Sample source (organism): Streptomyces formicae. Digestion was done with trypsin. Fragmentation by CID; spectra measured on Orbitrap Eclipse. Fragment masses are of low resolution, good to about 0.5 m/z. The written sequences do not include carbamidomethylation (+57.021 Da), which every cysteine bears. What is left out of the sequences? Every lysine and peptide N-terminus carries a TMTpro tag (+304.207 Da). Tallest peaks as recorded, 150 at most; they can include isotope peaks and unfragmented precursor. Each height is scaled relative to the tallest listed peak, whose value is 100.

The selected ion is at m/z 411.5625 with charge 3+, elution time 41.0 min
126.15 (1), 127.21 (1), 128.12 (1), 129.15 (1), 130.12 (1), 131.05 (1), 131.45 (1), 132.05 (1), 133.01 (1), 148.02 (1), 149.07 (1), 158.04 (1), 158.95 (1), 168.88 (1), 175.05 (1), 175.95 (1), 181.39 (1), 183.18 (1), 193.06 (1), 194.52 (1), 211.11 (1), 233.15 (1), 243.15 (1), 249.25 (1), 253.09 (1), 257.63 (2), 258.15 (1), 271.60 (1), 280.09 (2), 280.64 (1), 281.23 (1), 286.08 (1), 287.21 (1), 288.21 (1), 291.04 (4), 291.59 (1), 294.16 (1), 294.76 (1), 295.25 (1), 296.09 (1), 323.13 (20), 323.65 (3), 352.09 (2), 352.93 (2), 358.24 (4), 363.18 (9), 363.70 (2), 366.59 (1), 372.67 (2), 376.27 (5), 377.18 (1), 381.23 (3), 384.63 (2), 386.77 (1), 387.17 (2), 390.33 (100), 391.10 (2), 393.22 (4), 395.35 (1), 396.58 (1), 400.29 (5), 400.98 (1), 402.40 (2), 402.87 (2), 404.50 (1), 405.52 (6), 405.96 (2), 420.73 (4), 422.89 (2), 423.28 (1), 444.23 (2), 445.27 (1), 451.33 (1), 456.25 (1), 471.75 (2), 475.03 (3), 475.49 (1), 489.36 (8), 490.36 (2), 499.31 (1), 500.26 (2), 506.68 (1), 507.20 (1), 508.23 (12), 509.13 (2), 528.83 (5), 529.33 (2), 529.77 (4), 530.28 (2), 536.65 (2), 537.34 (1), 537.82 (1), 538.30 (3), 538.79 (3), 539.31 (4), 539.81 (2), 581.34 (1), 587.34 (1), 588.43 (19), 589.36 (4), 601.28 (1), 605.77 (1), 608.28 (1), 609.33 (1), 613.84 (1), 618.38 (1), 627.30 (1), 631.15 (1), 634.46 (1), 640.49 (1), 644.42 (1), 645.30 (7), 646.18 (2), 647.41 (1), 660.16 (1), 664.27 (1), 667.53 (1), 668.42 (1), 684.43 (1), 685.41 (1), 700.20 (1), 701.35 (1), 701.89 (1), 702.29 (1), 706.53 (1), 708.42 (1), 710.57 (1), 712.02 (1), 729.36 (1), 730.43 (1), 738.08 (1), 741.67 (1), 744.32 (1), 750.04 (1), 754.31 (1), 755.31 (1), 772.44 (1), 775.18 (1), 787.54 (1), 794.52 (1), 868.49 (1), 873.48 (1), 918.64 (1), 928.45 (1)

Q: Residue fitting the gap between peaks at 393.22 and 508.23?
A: The gap equals 115.01 and corresponds to aspartate (D), which has a residue mass of 115.03.

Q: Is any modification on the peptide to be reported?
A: Modified: yes (oxidation on M7).

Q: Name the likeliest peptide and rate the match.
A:
#1 ALVHDAM(+15.99)R - 0.99

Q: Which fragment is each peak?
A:
- 323.13: y(5)^2
- 363.18: b(4)^2
- 372.67: y(6)^2
- 376.27: b(1)
- 377.18: b(1) iso1
- 393.22: y(3)
- 489.36: b(2)
- 490.36: b(2) iso1
- 508.23: y(4)
- 509.13: y(4) iso1
- 588.43: b(3)
- 589.36: b(3) iso1
- 645.30: y(5)
- 646.18: y(5) iso1